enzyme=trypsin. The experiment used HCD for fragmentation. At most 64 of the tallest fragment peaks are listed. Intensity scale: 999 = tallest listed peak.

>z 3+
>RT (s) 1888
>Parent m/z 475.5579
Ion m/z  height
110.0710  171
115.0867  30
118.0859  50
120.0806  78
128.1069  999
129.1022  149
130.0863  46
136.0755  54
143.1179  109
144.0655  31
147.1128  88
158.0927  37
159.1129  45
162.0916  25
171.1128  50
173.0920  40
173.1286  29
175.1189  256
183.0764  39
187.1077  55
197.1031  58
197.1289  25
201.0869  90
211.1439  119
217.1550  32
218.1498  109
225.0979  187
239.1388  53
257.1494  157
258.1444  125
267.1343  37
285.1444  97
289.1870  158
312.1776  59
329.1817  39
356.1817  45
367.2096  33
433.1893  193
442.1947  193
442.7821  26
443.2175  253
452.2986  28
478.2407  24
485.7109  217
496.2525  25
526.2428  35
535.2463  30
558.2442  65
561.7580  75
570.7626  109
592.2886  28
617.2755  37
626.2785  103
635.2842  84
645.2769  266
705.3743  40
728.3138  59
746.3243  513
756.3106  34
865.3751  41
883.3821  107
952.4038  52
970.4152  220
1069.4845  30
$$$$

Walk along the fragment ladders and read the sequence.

The precursor m/z of 475.5579 at charge 3+ translates to a neutral mass of 1423.652 Da.

y series from the C-terminal end, starting value H2O + H+ (19.018):
y1 175.1189: +156.1011 = R
y2 312.1776: +137.0587 = H
y3 443.2175: +131.0399 = M
y4 558.2442: +115.0267 = D
y5 645.2769: +87.0327 = S
y6 746.3243: +101.0474 = T
y7 883.3821: +137.0578 = H
y8 970.4152: +87.0331 = S
y9 1069.4845: +99.0693 = V
Last y ion to whole peptide (MH+): 355.17 = an open gap

b ladder (N-terminus first), start = proton (1.007):
b2 285.1444: +284.1371 = a gap (could be F + H, in either order)
b3 356.1817: +71.0373 = A

The steps fix <gap 284.1371>AVSHTSDMHR, where a mass stands for residues that they leave open.

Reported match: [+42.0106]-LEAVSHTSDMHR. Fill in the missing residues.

Gap 284.1371 -> [+42.0106]-LE (284.137)
Total: 1423.651 Da calculated, 1423.652 Da from the precursor.

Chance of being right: 99%
Interpreted peaks: Imm-H (110.0710), a1 (128.1069), internal AV-CO (143.1179), y1-NH3 (158.0927), internal VS-CO (159.1129), internal AV (171.1128), internal EA-CO (173.0920), y1 (175.1189), internal EA-H2O (183.0764), internal VS (187.1077), internal SH-CO (197.1031), internal EA (201.0869), internal SH (225.0979), a2 (257.1494), internal AVS (258.1444), b2-H2O (267.1343), b2 (285.1444), y2 (312.1776), b3 (356.1817), y7-H2O++ (433.1893), y7++ (442.1947), y3 (443.2175), y8++ (485.7109), y9-H2O++ (526.2428), y9++ (535.2463), y4 (558.2442), y10-H2O++ (561.7580), y10++ (570.7626), y11-H2O++ (626.2785), y11++ (635.2842), y5 (645.2769), y6-H2O (728.3138), y6 (746.3243), y7-H2O (865.3751), y7 (883.3821), y8-H2O (952.4038), y8 (970.4152), y9 (1069.4845)